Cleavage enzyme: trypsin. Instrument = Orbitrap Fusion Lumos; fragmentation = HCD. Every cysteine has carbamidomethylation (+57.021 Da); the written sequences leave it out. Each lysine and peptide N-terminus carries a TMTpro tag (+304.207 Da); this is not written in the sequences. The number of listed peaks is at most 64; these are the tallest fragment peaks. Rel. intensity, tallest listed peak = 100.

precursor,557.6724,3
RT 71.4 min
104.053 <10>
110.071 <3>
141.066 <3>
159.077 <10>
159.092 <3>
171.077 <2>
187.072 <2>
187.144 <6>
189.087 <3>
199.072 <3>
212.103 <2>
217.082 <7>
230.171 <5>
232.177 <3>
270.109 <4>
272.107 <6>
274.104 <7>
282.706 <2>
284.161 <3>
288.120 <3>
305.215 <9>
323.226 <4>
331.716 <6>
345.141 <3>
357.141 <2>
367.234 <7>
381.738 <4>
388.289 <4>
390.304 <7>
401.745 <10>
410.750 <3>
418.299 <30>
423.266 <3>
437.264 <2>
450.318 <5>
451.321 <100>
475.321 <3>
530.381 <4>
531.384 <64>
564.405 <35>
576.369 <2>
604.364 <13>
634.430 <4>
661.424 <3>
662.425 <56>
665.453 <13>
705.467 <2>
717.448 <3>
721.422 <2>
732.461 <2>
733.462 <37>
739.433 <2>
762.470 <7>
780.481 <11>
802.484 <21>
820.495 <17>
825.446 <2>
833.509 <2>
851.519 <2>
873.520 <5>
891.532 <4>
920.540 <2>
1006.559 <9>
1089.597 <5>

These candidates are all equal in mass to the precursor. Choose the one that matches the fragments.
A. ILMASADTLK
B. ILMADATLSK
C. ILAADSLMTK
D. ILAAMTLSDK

Choose A, ILMASADTLK. For the b and y ions, the match counts are 13 for A, 5 for B, 3 for C and 3 for D.

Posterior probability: 0.99
Assigned peaks: imm(M) 104.053, int(AS-H2O) 141.066, int(AS) 159.077, int(AD) 187.072, int(DT-CO) 189.087, int(DT-H2O) 199.072, int(DT) 217.082, int(ADT-H2O) 270.109, int(SAD) 274.104, y2++ 282.706, int(ADT) 288.120, intact tag 305.215, int(ASAD) 345.141, y4-H2O++ 381.738, a1 390.304, b1 418.299, y1 451.321, b2 531.384, y2 564.405, a3 634.430, b3 662.425, y3 665.453, a4 705.467, b4 733.462, y4-H2O 762.470, y4 780.481, b5-H2O 802.484, b5 820.495, y5-H2O 833.509, y5 851.519, b6-H2O 873.520, b6 891.532, y6-H2O 920.540, b7 1006.559, b8-H2O 1089.597